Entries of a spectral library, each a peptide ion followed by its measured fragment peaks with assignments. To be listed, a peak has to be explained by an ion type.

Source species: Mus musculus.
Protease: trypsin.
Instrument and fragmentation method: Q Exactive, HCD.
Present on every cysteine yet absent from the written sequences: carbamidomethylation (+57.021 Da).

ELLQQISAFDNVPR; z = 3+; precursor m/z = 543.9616
120.081 81 F immonium
158.093 7 y1-NH3
159.077 7 int SA
169.135 5 int VP-CO
175.119 46 y1
197.129 27 int VP
215.140 36 a2
225.124 10 b2-H2O
235.109 10 int FD-CO
242.151 39 int LQ
243.135 15 b2
255.146 27 y2-NH3
257.126 9 int QQ
263.102 7 int FD
272.172 51 y2
338.210 9 b3-H2O
355.232 10 int LLQ
370.211 12 int LQQ
466.269 36 b4-H2O
485.284 100 y4
594.322 12 b5-H2O
600.311 89 y5
612.338 10 b5
747.380 78 y6
818.421 53 y7
905.445 59 y8
Match confidence: almost certain

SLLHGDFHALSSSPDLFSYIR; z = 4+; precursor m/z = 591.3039
173.128 11 a2
175.119 10 y1
201.124 30 b2
213.088 14 int PD
223.109 13 int SY-CO
251.103 15 int SY
451.263 15 b4
454.226 36 b8^2
489.744 33 b9^2
538.299 100 y4
546.287 17 b10^2
580.799 8 b11-H2O^2
667.827 26 b13-H2O^2
668.339 15 y5-NH3
685.365 59 y5
782.875 15 b15^2
913.479 11 y7
Match confidence: almost certain